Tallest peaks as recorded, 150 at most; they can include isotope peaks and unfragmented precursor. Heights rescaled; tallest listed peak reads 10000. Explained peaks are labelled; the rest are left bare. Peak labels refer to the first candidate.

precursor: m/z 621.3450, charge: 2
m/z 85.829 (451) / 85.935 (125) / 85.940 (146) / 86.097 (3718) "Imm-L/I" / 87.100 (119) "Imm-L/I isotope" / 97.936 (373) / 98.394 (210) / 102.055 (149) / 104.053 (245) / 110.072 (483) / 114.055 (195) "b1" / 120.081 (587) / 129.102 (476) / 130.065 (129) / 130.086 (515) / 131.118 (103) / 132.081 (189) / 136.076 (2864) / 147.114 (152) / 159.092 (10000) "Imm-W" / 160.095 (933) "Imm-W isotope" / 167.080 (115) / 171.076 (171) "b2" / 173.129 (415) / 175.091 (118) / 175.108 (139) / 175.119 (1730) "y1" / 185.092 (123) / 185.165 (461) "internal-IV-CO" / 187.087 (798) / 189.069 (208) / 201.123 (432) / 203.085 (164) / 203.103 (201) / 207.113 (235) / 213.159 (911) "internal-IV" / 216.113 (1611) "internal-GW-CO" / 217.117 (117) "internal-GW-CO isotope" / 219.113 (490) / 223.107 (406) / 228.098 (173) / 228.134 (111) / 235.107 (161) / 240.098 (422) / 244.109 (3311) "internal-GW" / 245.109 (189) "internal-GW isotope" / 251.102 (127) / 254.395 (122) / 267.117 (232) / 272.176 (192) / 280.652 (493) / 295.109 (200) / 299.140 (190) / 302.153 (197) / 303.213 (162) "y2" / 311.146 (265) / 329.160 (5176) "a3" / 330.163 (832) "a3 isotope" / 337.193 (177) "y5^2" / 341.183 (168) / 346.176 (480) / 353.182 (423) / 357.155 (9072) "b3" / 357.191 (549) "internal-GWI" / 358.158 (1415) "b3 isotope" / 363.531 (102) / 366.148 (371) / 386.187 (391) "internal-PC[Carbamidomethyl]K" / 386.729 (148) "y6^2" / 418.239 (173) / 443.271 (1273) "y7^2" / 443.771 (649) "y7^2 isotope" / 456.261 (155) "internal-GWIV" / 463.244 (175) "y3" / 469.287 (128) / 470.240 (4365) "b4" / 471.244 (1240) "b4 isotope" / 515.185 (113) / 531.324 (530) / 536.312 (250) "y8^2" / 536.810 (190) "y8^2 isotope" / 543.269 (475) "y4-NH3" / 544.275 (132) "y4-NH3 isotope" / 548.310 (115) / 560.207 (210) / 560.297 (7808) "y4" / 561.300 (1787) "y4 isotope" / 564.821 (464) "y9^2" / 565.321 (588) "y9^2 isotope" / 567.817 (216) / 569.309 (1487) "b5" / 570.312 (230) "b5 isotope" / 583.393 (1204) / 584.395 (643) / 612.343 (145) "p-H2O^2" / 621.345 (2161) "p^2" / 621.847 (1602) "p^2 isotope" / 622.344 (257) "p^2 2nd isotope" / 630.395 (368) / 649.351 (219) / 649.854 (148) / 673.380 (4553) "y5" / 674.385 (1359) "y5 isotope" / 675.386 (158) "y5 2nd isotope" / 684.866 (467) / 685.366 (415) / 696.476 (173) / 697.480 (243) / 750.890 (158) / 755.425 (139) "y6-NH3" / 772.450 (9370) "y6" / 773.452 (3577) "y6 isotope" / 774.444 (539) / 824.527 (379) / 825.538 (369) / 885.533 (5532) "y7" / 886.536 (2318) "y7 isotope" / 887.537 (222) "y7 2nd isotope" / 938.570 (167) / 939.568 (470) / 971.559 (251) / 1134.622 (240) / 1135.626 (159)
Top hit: [Acetyl]-AGWIVIPC[Carbamidomethyl]KR
Confidence in the match: very strong, 99%
Runners-up: none
Precursor error: +0.3 ppm | Matched intensity: 80% | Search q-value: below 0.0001

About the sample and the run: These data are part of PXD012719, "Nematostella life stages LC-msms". Sample origin: Nematostella vectensis. Cleavage enzyme: trypsin. Spectra were recorded on Q Exactive using HCD fragmentation.